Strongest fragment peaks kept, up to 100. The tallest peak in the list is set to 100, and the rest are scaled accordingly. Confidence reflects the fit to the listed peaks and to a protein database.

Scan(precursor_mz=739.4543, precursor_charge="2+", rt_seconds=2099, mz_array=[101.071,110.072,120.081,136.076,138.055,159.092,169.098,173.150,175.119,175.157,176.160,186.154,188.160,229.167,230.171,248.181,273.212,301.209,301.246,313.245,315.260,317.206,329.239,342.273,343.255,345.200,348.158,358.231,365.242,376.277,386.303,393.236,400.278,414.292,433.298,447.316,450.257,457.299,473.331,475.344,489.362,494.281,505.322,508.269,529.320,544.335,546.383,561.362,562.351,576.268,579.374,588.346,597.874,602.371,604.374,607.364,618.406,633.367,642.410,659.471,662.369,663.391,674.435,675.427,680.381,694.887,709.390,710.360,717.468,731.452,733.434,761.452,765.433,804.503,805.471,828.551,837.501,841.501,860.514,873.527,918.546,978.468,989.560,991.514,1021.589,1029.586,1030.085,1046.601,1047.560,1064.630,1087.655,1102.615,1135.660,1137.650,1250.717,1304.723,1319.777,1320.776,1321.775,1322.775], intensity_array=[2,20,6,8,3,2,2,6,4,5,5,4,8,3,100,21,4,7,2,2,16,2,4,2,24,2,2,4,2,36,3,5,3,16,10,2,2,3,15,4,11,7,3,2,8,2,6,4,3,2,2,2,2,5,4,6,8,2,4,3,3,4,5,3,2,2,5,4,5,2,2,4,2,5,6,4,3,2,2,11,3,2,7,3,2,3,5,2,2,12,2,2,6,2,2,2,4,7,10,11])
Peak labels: 376.277 is y1; 489.362 is y2; 618.406 is y3; 717.468 is y4; 804.503 is y5; 1064.630 is y7; 1135.660 is y8; 343.255 is b1; 414.292 is b2; 761.452 is b5; 860.514 is b6; 989.560 is b7; 1102.615 is b8; 1046.601 is y7-H2O; 315.260 is a1; 386.303 is a2; 348.158 is int PYS; 576.268 is int PYSVE; 136.076 is immonium Y; 230.171 is whole tag
Ranked matches: {"[TMT6plex]-IAPYSVEIK[TMT6plex]": "99%"}
Modified residues: a TMT 6/10/11-plex tag on the N-terminus and a TMT 6/10/11-plex tag on K9
Formula: C64[13C]8H118N12[15N]2O18
Intensity explained: 44%
From protein: DNA-dependent protein kinase catalytic subunit (PRKDC, P78527)
Residues: 100-108
Precursor neutral mass: 1476.894 Da

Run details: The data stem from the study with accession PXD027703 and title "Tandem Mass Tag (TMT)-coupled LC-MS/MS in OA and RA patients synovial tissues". This sample is of Homo sapiens origin. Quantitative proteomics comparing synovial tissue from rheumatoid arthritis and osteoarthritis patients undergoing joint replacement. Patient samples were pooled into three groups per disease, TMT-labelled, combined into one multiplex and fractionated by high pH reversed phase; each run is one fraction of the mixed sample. Digested with trypsin. Setup: Q Exactive, HCD.